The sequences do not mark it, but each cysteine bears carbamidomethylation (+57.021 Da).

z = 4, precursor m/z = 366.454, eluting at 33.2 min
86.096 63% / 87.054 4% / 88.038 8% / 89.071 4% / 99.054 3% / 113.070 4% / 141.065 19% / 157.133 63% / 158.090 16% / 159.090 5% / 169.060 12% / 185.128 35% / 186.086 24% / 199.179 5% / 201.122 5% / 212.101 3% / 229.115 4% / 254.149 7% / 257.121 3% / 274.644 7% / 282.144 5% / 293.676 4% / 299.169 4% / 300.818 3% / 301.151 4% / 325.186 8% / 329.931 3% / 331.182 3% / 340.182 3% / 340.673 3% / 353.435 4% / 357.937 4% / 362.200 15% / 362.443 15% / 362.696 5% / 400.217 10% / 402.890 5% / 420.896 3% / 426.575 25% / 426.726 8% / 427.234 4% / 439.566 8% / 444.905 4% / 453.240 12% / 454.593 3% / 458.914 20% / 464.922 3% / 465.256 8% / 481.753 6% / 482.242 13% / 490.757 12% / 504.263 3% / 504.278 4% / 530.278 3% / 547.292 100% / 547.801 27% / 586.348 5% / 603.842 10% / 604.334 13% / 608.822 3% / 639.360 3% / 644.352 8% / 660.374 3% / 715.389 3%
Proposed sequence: ANALIQHEWRPK [firm, 99%]
Modifications: none
Formula: C66H103N21O17
Matched intensity: 63%
Bonds covered: 8 of 11
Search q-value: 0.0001
Source protein: Mitochondrial outer membrane protein porin of 34 kDa (L484_001516, W9QZM5)
Location: 237-248
Measured neutral mass: 1461.787 Da
Stretches of unproven order: A1-N2, W9-P11
Peaks accounted for: y4 586.348, y4²⁺ 293.676, y5 715.389, y6²⁺ 426.726, y7²⁺ 490.757, y8²⁺ 547.292, y9²⁺ 603.842, y9³⁺ 402.890, y10²⁺ 639.360, y10³⁺ 426.575, b2 186.086, b3 257.121, b11³⁺ 439.566, y7-H2O²⁺ 481.753, y7-NH3²⁺ 482.242, b2-NH3 169.060, a2 158.090, p-NH3⁴⁺ 362.200, internal-AL-CO 157.133, internal-AL 185.128, internal-NAL 299.169, imm(L/I) 86.096, imm(N) 87.054, imm(W) 159.090

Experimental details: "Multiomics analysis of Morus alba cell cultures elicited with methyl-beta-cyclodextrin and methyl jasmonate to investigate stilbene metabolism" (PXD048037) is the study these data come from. The sample was sourced from Morus alba. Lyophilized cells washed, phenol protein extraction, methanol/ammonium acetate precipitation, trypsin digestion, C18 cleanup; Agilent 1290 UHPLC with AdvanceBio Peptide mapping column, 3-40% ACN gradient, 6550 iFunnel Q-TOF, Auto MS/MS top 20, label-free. Proteolytic enzyme: trypsin. The peptide ions were fragmented by CID; the mass spectrometer was 6550 iFunnel Q-TOF LC/MS.